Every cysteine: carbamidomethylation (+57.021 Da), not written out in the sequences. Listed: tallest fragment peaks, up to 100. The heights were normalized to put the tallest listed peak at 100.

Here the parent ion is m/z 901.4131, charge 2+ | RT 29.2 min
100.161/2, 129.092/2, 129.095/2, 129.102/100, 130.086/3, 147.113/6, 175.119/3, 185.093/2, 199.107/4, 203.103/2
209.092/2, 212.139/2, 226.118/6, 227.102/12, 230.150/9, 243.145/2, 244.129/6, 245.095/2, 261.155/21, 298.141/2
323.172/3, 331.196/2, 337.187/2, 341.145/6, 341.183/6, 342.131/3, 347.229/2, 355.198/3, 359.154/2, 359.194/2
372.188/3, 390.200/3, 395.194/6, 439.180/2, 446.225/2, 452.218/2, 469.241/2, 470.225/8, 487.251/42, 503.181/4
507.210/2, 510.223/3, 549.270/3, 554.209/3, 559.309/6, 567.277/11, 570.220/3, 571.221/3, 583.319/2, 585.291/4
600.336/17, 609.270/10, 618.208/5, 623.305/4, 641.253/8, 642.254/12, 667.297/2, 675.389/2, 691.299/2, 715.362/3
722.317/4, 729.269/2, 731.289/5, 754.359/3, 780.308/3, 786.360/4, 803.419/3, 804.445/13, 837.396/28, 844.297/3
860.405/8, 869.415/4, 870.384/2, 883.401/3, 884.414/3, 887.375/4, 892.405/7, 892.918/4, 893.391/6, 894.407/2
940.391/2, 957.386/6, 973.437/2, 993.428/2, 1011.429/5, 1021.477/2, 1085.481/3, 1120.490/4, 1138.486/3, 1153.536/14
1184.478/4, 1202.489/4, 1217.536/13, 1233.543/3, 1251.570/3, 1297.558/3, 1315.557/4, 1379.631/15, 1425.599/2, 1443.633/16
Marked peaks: [(129.102, "y1-H2O+"), (487.251, "y4+"), (261.155, "y2+"), (600.336, "y5+"), (1443.633, "y12+"), (1379.631, "y12-CH4SO+"), (1153.536, "y10-CH4SO+"), (1217.536, "y10+"), (567.277, "b5-H2O+"), (609.270, "y10++"), (470.225, "y4-NH3+"), (892.405, "precursor-H2O++"), (341.183, "b3-H2O+"), (147.113, "y1+"), (341.145, "int PEN"), (244.129, "y2-NH3+"), (618.208, "int PM[Oxidation]EED"), (731.289, "int PM[Oxidation]EEDL"), (722.317, "y12++"), (869.415, "precursor-CH4SO++"), (585.291, "b5+"), (786.360, "y13++"), (1202.489, "b10+"), (1315.557, "b11+"), (1120.490, "y9+"), (1184.478, "b10-H2O+"), (503.181, "int EPM[Oxidation]E"), (372.188, "y3-H2O+"), (1297.558, "b11-H2O+"), (715.362, "y6+"), (130.086, "y1-NH3+"), (355.198, "int KPE"), (390.200, "y3+"), (1138.486, "b10-CH4SO+"), (1251.570, "b11-CH4SO+"), (469.241, "y4-H2O+"), (203.103, "a2+"), (973.437, "y8+"), (243.145, "y2-H2O+"), (337.187, "int KPE-H2O"), (331.196, "a3+"), (583.319, "y5-NH3+"), (359.194, "b3+"), (1425.599, "y12-H2O+")]
Peptide candidates:
#1 ETKPEPM[Oxidation]EEDLPENK, 99%
Modified residues: oxidation on M7; Formula: C75H120N18O31S; Theoretical neutral mass: 1800.8088 Da; Share of listed intensity explained: 63%; Source protein: Stress-induced-phosphoprotein 1 (STIP1, P31948); Position in protein: 208-222; Precursor neutral mass: 1800.812 Da; Residues whose order the peaks leave open: E1-T2, P4-E5

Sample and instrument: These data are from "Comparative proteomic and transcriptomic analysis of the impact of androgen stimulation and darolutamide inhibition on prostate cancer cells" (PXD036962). The sample originates from Homo sapiens. Sample details: strain: VCaP; material: prostate cancer cell line. Peptides were generated by digestion with trypsin. Fragmentation: HCD; instrument: Q Exactive Plus.